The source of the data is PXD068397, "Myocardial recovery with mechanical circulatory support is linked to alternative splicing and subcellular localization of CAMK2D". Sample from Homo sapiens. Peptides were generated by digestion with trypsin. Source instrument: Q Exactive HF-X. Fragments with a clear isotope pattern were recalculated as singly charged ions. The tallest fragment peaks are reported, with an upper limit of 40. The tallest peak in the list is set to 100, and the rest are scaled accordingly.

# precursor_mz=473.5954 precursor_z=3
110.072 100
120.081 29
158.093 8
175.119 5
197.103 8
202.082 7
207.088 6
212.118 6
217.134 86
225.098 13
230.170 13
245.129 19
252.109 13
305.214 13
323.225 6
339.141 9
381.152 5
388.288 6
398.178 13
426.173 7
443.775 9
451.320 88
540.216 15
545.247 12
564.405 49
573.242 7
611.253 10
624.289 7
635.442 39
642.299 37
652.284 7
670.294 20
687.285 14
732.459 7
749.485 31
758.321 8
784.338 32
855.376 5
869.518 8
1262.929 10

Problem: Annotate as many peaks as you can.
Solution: imm. H (110.07), imm. F (120.08), internal SH-CO (197.10), internal SN (202.08), internal SH-H2O (207.09), a2 (217.13), internal SH (225.10), b2 (245.13), internal HN (252.11), whole tag (305.21), internal NSH (339.14), internal SNSH (426.17), y5++ (443.78), y1 (451.32), y2 (564.41), y3 (635.44), a6 (642.30), b6-H2O (652.28), b6 (670.29), y4-NH3 (732.46), y4 (749.49), b7 (784.34), b8 (855.38), y5-NH3 (869.52)

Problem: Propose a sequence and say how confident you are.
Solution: PFSNSHNALK(+304.21)
Estimated confidence: confident